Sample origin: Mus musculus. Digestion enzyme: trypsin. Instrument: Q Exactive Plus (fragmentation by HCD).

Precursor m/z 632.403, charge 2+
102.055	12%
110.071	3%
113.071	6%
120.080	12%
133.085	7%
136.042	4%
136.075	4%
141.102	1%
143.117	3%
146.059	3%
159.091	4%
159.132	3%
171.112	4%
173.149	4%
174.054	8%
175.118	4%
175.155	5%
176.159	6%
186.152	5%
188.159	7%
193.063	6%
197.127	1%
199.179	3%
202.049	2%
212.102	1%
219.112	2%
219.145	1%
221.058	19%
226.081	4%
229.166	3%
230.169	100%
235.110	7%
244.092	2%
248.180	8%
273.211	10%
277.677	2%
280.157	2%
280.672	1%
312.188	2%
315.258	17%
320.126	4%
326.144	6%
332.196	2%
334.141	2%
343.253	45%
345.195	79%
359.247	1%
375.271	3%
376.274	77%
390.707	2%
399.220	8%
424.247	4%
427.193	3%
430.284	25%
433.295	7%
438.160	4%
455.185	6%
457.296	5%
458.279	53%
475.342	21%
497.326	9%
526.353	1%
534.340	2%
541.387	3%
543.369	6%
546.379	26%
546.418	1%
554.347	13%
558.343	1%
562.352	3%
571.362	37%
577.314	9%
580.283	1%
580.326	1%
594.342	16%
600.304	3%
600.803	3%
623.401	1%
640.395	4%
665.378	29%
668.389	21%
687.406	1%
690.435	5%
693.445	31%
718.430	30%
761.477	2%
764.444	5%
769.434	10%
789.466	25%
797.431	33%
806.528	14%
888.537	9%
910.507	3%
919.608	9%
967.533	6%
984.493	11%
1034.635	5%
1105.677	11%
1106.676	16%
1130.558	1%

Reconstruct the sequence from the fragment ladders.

The precursor m/z of 632.403 at charge 2+ translates to a neutral mass of 1262.791 Da.

y series, read from the C-terminus, starting from water plus a proton (19.018):
y1 376.274: +357.256 = K(+229.16)
y2 475.342: +99.068 = V
y3 546.379: +71.037 = A
y4 693.445: +147.066 = F
y5 806.528: +113.083 = L/I
y6 919.608: +113.080 = L/I
Spacing between the final y ion and MH+: 344.19 = D with the terminal +229.16

The b ions, taken from the N-terminus, build up from a proton (1.007):
b1 345.195: +344.188 = D with the terminal +229.16
b2 458.279: +113.084 = L/I
b3 571.362: +113.083 = L/I
b4 718.430: +147.068 = F
b5 789.466: +71.036 = A
b6 888.537: +99.071 = V
Going from the last b ion to the whole peptide (MH+ minus water): 357.25 = K(+229.16)

The match is [TMT6plex]-DIIFAVK[TMT6plex] (calculated mass 1262.800 Da). These steps cannot tell L from I.

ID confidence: confident, 99%
Peak identities:
* 230.169 = cleaved tag
* 345.195 = b1
* 376.274 = y1
* 458.279 = b2
* 571.362 = b3
* 693.445 = y4
* 718.430 = b4
* 546.379 = y3
* 789.466 = b5
* 430.284 = a2
* 475.342 = y2
* 806.528 = y5
* 120.080 = imm(F)
* 919.608 = y6
* 888.537 = b6
* 543.369 = a3
* 690.435 = a4
* 171.112 = int AV
* 143.117 = int AV-28
* 761.477 = a5
* 219.112 = int FA
* 332.196 = int IFA
* 623.401 = precursor-18^2+
* 359.247 = y1-17